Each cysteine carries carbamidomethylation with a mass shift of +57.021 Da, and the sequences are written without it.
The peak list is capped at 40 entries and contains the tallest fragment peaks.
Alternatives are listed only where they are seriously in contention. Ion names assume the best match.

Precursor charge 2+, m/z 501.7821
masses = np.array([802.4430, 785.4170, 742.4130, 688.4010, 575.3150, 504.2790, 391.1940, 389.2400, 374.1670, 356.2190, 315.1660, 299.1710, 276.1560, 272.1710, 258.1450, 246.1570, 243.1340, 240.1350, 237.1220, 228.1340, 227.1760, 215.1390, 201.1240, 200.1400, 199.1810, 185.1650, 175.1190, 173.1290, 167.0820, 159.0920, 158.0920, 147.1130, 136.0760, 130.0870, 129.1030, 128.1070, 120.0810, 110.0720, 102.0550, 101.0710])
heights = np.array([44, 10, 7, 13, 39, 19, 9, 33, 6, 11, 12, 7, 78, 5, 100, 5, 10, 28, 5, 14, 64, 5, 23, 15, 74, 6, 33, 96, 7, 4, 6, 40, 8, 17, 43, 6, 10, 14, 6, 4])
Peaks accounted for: a2 at 173.13 | y7 at 802.44 | y5 at 575.32 | y1 at 175.12 | b2 at 201.12 | y4 at 504.28 | y6 at 688.40 | b3 at 315.17 | y7-NH3 at 785.42 | y3 at 391.19 | int. NLA at 299.17 | y1-NH3 at 158.09 | y3-NH3 at 374.17 | E immonium at 102.06
Sequence: SINLALSER [almost certain]
Formula: C42H75N13O15; Theoretical neutral mass: 1001.5506 Da; Precursor error: -0.9 ppm; Bond coverage: 6 of 8; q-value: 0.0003; Neutral mass: 1001.550 Da; Residues whose order the peaks leave open: S1-I2, S7-E8

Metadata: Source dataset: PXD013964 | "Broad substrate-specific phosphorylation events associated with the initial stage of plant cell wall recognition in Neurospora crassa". Sample origin: Neurospora crassa. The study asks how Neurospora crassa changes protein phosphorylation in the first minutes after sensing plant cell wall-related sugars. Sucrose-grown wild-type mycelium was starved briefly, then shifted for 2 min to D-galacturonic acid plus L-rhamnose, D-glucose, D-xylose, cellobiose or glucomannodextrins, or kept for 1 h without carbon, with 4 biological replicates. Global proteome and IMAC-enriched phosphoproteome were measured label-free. Peptides were generated by digestion with trypsin. Run on Q Exactive.